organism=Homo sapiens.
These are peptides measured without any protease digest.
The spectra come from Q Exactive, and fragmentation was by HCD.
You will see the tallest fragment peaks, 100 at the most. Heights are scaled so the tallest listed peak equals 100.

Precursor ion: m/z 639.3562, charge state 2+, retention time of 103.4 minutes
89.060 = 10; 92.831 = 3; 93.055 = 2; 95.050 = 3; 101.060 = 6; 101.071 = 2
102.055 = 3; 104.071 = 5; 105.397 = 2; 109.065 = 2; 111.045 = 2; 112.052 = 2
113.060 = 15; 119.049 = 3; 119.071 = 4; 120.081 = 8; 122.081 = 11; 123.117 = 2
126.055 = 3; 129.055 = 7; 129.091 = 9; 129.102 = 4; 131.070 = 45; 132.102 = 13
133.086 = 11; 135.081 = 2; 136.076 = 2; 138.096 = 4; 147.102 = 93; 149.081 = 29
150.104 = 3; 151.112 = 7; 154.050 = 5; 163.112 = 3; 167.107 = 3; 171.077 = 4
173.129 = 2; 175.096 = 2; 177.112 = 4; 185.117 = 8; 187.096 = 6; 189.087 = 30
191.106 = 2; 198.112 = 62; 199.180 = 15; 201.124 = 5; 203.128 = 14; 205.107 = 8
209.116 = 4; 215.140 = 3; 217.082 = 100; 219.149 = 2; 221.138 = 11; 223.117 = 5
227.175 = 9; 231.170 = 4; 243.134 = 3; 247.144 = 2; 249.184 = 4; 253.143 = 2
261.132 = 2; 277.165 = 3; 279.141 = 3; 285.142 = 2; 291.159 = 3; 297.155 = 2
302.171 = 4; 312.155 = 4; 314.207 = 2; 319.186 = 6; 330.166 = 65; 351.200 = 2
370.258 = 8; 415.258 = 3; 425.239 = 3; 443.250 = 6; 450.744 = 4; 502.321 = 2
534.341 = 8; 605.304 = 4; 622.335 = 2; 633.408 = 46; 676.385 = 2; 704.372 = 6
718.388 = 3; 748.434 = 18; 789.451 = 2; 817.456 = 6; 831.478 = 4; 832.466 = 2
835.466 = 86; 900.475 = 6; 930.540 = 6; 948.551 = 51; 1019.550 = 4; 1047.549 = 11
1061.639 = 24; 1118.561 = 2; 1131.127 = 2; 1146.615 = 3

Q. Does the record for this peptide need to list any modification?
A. No reportable modification.

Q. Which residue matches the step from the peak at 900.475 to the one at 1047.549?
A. Measured gap 147.074 versus residue mass 147.068: a match to phenylalanine (F).

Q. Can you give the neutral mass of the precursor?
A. 1276.698 Da = 2 × (m/z − 1.00728).

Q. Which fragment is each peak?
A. y1 +L (132.102), y2 +V (231.170), y4 +RF (534.341), y5 +V (633.408), y6 +D (748.434), y7 +S (835.466), y8 +L (948.551), y9 +L (1061.639), b2 +SE (217.082), b3 +L (330.166), b4 +L (443.250), b8 (900.475), b8^2 (450.744), b9 +F (1047.549), b10 +V (1146.615), y7-18 (817.456), y8-18 (930.540), b3-18 (312.155), b4-18 (425.239), a2 (189.087), a3 (302.171), a4 (415.258), a9 (1019.550), int(LS-28) (173.129), int(LL-28) (199.180), int(LS) (201.124), int(EL-28) (215.140), int(FV-28) (219.149), int(LL) (227.175), int(EL) (243.134), int(FV) (247.144), int(LLS) (314.207), E immonium (102.055), F immonium (120.081)

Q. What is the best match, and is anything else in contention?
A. SELLSDVRFVL
ID confidence: very strong

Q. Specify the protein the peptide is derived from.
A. BTB/POZ domain-containing protein 1 (BTBD1, Q9H0C5), residues 65 to 75.

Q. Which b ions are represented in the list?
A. b2, b3, b4, b8, b9 and b10.